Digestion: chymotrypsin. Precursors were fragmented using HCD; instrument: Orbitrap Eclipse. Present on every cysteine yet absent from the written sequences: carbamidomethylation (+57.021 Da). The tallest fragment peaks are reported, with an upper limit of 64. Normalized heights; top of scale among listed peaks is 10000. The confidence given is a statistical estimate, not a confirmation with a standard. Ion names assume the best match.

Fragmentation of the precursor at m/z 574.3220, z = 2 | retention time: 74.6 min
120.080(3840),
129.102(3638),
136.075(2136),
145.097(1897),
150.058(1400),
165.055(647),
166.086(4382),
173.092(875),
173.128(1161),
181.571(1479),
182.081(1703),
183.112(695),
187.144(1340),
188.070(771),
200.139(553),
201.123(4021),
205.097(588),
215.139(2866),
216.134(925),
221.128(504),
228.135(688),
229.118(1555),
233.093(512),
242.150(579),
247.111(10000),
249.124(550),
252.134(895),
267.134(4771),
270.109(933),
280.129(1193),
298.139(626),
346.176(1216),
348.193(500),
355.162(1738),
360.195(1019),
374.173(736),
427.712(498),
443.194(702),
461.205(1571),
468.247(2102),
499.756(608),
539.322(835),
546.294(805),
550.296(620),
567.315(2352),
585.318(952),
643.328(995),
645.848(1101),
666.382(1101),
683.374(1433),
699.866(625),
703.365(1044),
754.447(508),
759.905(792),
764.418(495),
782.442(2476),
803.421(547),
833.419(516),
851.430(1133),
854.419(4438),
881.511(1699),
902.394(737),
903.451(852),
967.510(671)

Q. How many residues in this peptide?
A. Length: 10 residues.

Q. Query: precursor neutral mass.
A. The expression (m/z − 1.00728) × 2 evaluates to 1146.629 Da.

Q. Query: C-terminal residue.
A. It is phenylalanine (F).

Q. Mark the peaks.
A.
- Imm-F, 120.080
- y1, 166.086
- b2, 216.134
- y2-18, 249.124
- y2, 267.134
- y3-18, 348.193
- int PEQ, 355.162
- int PEQL, 468.247
- int PEQLV, 567.315
- int PEQLVV, 666.382
- b6, 683.374
- a7, 754.447
- b7, 782.442
- b8, 881.511

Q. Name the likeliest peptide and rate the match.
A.
* SKPEQLVVTF | 99%

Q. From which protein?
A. Solute carrier family 25 member 3 (SLC25A3, Q00325), residues 258 to 267.

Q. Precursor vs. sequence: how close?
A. Calculated m/z: 574.3215; error: +0.8 ppm.

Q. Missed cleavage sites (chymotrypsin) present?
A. Number missed: 1, directly after L6.